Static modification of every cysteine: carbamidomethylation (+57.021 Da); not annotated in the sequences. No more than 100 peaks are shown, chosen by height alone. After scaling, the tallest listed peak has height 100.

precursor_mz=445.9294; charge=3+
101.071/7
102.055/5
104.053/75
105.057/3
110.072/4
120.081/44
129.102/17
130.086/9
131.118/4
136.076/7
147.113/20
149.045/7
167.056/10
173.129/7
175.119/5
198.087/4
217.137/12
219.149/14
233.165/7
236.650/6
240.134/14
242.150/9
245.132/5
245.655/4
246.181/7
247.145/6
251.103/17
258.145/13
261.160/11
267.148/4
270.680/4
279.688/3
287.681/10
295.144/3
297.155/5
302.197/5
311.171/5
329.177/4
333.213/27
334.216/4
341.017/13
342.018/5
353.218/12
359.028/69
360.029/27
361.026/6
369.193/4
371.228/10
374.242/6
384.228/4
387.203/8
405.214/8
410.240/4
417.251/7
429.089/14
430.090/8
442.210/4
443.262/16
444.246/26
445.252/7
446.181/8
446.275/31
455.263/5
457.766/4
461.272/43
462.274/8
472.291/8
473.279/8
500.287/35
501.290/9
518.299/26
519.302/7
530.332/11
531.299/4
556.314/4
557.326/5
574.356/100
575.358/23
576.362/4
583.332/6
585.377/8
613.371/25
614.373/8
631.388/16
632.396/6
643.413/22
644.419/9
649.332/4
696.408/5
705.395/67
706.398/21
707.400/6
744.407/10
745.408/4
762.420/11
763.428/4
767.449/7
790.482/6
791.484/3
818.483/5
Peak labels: 574.356: y5; 104.053: immonium M; 705.395: y6; 120.081: immonium F; 461.272: y4; 500.287: b4-18; 333.213: y3; 444.246: y4-17; 518.299: b4; 613.371: b5-18; 575.358: y5 M+1; 706.398: y6 M+1; 147.113: y1; 129.102: y1-18; 443.262: y4-18; 240.134: b2-18; 258.145: b2; 217.137: LM-28 internal; 762.420: b6; 261.160: FL internal; 744.407: b6-18; 287.681: y5(2+); 501.290: b4-18 M+1; 242.150: LQ internal; 130.086: y1-17; 387.203: b3-18; 405.214: b3; 614.373: b5-18 M+1; 462.274: y4 M+1; 445.252: y4-17 M+1; 246.181: y2; 101.071: immonium Q; 233.165: FL-28 internal; 519.302: b4 M+1; 374.242: FLL internal; 707.400: y6 M+2; 245.132: LM internal; 818.483: y7; 557.326: y5-17; 102.055: a1; 576.362: y5 M+2; 334.216: y3 M+1; 745.408: b6-18 M+1; 763.428: b6 M+1; 105.057: immonium M M+1
Peptide: EKFLLMLQSVK
Conf.: high, 99%
Mods: none; Elemental formula: C62H106N14O16S; Monoisotopic mass: 1334.7632 Da; Precursor mass error: +2.4 ppm; Cleavages seen: 9 of 10; From protein: N-alpha-acetyltransferase 15, NatA auxiliary subunit (NAA15, Q9BXJ9); Position in protein: 686-696; Precursor neutral mass: 1334.766 Da; Order taken from the database: E1-K2

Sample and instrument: Sample source (organism): Homo sapiens. Conditions of this sample: material: glioblastoma cell line cells. The technique used to fragment the peptides was HCD.